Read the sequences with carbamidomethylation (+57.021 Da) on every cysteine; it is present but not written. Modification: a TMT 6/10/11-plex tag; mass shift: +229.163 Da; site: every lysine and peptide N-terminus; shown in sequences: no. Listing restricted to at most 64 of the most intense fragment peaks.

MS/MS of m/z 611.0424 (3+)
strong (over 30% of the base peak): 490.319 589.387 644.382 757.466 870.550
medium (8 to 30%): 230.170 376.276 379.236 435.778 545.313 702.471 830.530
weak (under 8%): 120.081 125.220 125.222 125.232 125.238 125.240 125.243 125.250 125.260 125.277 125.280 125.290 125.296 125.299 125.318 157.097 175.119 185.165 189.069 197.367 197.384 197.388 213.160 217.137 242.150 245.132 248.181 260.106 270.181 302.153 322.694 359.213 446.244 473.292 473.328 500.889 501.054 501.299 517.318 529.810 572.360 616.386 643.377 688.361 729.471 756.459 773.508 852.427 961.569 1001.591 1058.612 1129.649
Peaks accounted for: 376.28 = y1 | 490.32 = y2 | 589.39 = y3 | 702.47 = y4 | 773.51 = y5 | 830.53 = y6 | 961.57 = y7 | 359.21 = b1 | 446.24 = b2 | 545.31 = b3 | 644.38 = b4 | 757.47 = b5 | 870.55 = b6 | 1001.59 = b7 | 1058.61 = b8 | 1129.65 = b9 | 473.29 = y2-17 | 572.36 = y3-17 | 517.32 = a3 | 616.39 = a4 | 729.47 = a5 | 185.17 = int(VI-28) | 189.07 = int(MG) | 213.16 = int(VI) | 217.14 = int(IM-28) | 242.15 = int(GAL) | 245.13 = int(IM) | 260.11 = int(MGA) | 302.15 = int(IMG) | 230.17 = whole tag
Shortlist: {"ESVVIIMGALVNK": "almost certain"}
Modifications: only the fixed ones | Elemental formula: C77[13C]8H149N17[15N]2O22S | Precursor error: -0.0 ppm | From protein: Vitellogenin domain-containing protein (mttp, A0A8C5AN68) | Position in protein: 460-472 | Precursor neutral mass: 1830.105 Da

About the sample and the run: Species of origin: Gadus morhua. The enzyme used for digestion was trypsin. Fragmentation: HCD; instrument: Q Exactive.